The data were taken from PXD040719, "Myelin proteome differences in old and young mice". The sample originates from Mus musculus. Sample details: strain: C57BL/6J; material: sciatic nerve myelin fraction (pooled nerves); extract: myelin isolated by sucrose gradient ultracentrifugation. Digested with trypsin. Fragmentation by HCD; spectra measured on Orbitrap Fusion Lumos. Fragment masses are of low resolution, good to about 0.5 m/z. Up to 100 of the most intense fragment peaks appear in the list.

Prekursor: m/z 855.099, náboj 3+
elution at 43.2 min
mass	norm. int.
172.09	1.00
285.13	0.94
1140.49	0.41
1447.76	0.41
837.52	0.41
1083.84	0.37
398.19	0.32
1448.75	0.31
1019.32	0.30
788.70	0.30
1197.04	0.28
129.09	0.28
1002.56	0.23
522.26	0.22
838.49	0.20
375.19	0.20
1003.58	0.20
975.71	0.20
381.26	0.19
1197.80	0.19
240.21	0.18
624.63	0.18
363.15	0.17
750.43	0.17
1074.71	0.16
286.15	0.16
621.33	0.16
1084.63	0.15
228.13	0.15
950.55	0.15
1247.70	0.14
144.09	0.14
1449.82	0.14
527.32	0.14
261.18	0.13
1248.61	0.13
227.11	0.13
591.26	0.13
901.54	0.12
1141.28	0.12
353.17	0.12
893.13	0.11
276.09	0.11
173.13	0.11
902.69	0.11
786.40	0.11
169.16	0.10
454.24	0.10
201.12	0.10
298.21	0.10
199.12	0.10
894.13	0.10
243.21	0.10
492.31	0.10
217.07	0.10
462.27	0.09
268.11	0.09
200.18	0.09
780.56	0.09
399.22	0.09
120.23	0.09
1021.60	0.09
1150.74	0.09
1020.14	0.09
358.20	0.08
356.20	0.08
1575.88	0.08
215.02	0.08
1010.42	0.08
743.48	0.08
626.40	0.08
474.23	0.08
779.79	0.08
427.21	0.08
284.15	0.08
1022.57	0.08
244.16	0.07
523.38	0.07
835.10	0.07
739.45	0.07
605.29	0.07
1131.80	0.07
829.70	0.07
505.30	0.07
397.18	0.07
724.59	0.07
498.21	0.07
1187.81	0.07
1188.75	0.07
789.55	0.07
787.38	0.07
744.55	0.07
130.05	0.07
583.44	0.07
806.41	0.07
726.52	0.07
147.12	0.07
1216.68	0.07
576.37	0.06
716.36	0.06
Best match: [Carbamyl]-QLLESFQVKPCPEAISEVFNNK
Match probability: 0.90
Other possibilities: none close
Modified residues: carbamylation on the N-terminus
Elemental formula: C114H179N29O36S
Calculated mass: 2562.2788 Da
Cleavages seen: 16 of 21
From protein: CD9 antigen (Cd9, P40240)
Protein's organism: Mus musculus
Order taken from the database: F6-V8, P10-C11, P12-A14
Peak annotations: b1 at 172.09; b2 at 285.13; y20(2+) at 1140.49; y13 at 1447.76; y7 at 837.52; y19(2+) at 1083.84; b3 at 398.19; y13+i at 1448.75; y18(2+) at 1019.32; y14(2+) at 788.70; y21(2+) at 1197.04; y1-H2O at 129.09; y4 at 522.26; y7+i at 838.49; y3 at 375.19; y17(2+) at 975.71; b3-NH3 or b6(2+) at 381.26; y11(2+) at 624.63; y6 at 750.43; y19-H2O(2+) at 1074.71; y5 at 621.33; y8 at 950.55; y11 at 1247.70; a1 at 144.09; b4 at 527.32; y2 at 261.18; y11+i at 1248.61; y16-H2O(2+) at 893.13; y2-H2O at 243.21; b2-NH3 at 268.11; b3+i at 399.22; imm F at 120.23; y9 or b18(2+) at 1021.60; y3-NH3 at 358.20; y14 at 1575.88; y4+i at 523.38; y4-NH3 at 505.30; y13(2+) at 724.59; y21-H2O(2+) at 1187.81; y1 at 147.12